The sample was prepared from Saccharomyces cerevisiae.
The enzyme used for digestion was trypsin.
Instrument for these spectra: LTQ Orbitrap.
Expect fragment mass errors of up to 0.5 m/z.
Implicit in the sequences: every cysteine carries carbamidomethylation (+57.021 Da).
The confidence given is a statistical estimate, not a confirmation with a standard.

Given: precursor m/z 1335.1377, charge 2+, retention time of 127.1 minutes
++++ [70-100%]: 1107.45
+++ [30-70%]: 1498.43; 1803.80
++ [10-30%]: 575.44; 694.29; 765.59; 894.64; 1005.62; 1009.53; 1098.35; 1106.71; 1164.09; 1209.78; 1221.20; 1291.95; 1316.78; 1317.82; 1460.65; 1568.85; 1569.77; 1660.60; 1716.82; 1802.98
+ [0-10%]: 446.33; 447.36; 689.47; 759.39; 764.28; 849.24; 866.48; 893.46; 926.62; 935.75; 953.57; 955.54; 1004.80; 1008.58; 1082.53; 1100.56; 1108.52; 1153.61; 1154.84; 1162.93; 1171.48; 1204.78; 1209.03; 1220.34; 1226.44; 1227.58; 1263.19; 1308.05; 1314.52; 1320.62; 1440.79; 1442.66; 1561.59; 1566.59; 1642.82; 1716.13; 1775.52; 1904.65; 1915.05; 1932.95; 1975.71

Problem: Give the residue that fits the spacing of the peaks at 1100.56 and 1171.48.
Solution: Between the peaks lies a gap of 70.92, matching alanine (A), for which the residue mass is 71.04.

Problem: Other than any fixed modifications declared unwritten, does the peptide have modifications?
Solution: Modified: yes (a heavy SILAC label on R24).

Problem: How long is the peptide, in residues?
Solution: 24 residues long.

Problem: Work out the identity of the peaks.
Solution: 694.29 y6, 765.59 y7 +A, 894.64 y8 +E, 1009.53 y9 +D, 1209.78 y11 +TV, 1498.43 y13 +CE, 1569.77 y14 +A, 1716.82 y15 +F, 1803.80 y16 +S, 1932.95 y17 +E, 1107.45 y20^2+ +PIA, 1164.09 y21^2+ +I, 1221.20 y22^2+ +N, 866.48 b8, 953.57 b9 +S, 1100.56 b10 +F, 1171.48 b11 +A, 1460.65 b13 +CE, 1561.59 b14 +T, 1660.60 b15 +V, 1904.65 b17 +DE, 1975.71 b18 +A, 1320.62 y12-H2O, 893.46 y16-H2O^2+, 849.24 b8-NH3, 1082.53 b10-H2O, 1153.61 b11-H2O, 1314.52 b12-NH3, 1442.66 b13-H2O, 1642.82 b15-H2O

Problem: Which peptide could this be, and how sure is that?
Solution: DINIPIAESFACETVDEALEAAER[Label:13C(6)], probability 0.99